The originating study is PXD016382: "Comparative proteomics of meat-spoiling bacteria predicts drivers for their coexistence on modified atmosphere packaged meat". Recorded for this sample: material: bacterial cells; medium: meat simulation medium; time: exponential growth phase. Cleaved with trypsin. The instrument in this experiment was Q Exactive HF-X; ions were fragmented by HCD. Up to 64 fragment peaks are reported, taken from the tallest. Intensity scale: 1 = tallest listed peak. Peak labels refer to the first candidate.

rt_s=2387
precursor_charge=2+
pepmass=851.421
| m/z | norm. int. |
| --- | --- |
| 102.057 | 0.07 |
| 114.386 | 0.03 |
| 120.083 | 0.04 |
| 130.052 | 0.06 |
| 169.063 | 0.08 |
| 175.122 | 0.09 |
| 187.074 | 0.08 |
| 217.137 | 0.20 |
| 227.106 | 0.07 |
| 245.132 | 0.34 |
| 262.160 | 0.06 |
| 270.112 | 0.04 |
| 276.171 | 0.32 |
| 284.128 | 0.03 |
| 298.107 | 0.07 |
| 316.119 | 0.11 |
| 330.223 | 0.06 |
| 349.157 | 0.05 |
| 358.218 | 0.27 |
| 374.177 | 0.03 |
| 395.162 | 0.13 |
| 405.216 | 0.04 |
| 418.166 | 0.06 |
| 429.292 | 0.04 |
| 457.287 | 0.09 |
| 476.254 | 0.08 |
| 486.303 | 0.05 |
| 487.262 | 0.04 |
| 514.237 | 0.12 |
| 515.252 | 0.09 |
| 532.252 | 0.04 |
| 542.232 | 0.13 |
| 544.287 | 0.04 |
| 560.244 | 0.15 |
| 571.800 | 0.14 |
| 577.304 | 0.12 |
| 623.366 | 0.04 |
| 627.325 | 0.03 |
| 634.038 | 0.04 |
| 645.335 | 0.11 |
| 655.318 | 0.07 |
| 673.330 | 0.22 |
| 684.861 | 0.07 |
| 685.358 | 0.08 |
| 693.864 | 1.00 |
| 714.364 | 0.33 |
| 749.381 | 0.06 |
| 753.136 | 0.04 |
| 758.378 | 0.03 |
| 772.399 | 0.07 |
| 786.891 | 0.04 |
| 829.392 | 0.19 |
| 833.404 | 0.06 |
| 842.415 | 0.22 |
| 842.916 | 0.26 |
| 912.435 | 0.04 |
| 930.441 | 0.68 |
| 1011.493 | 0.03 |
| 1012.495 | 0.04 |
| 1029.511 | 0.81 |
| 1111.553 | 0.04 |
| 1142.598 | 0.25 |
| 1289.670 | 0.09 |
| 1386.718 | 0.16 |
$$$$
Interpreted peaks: 175.122 = y1 +R | 276.171 = y2 +T | 405.216 = y3 +E | 476.254 = y4 +A | 577.304 = y5 +T | 714.364 = y6 +H | 829.392 = y7 +D | 930.441 = y8 +T | 1029.511 = y9 +V | 1142.598 = y10 +I | 571.800 = y10++ | 1289.670 = y11 +F | 645.335 = y11++ | 1386.718 = y12 +P | 693.864 = y12++ | 786.891 = y14++ +GE | 187.074 = b2 +EG | 316.119 = b3 +E | 560.244 = b5 +PF | 673.330 = b6 +I | 772.399 = b7 +V | 912.435 = y8-H2O | 1011.493 = y9-H2O | 684.861 = y12-H2O++ | 749.381 = y13-H2O++ | 169.063 = b2-H2O | 298.107 = b3-H2O | 395.162 = b4-H2O | 542.232 = b5-H2O | 655.318 = b6-H2O | 102.057 = a1 | 532.252 = a5 | 842.415 = prec-H2O++ | 217.137 = internal PF-CO | 227.106 = internal EP | 245.132 = internal PF | 284.128 = internal GEP | 358.218 = internal PFI | 374.177 = internal EPF | 457.287 = internal PFIV | 487.262 = internal EPFI | 120.083 = imm F | 685.358 = y12-H2O++ iso1 | 842.916 = prec-H2O++ iso1 | 1012.495 = y9-H2O iso1
Top hit: EGEPFIVTDHTAETR - confident
Matched intensity: 89%; Bond coverage: 14 of 14; Order not fixed by the main ion series: none